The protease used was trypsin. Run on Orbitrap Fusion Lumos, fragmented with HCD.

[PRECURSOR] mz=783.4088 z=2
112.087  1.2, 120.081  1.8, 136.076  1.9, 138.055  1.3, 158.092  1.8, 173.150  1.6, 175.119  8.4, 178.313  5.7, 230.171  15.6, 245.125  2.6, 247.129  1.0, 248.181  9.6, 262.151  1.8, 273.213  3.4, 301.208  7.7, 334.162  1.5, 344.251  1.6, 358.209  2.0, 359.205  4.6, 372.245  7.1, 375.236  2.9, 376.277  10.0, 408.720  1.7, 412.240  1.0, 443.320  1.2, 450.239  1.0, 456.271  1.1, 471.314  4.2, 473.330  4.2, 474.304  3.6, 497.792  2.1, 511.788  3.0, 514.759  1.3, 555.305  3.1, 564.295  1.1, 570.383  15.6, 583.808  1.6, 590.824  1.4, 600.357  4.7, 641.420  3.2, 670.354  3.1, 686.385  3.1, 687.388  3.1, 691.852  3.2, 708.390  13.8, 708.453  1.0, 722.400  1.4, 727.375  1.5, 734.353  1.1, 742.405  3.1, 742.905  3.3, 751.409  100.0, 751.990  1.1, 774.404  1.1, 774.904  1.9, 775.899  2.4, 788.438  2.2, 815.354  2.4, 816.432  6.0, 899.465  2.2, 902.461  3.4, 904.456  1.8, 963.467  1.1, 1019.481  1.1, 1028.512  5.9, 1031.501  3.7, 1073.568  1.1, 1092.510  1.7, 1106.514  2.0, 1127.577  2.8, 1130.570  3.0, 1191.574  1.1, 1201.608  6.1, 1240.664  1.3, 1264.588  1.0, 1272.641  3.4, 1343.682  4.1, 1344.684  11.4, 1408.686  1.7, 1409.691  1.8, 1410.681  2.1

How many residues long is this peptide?
It has 12 residues.

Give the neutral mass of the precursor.
The m/z less the proton mass (1.00728), all multiplied by 2, is 1564.803 Da.

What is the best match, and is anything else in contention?
(+229.16)-AAVESEM(+15.99)EVLSR (prob. 0.99)

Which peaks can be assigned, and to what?
mz,ion
112.09,imm(R-NH3)
158.09,y1-NH3
175.12,y1
230.17,cleaved tag
245.13,y2-NH3
262.15,y2
273.21,a1
301.21,b1
344.25,a2
358.21,y3-NH3
372.25,b2
375.24,y3
443.32,a3
471.31,b3
474.30,y4
600.36,b4
686.39,y6-CH4SO
687.39,b5
751.41,parent-CH4SO 2+
774.40,parent-H2O 2+
774.90,parent-H2O 2+ M+1
788.44,a6
816.43,b6
899.47,b7-CH4SO
902.46,y8-CH4SO
963.47,b7
1028.51,b8-CH4SO
1031.50,y9-CH4SO
1092.51,b8
1127.58,b9-CH4SO
1130.57,y10-CH4SO
1191.57,b9
1201.61,y11-CH4SO
1240.66,b10-CH4SO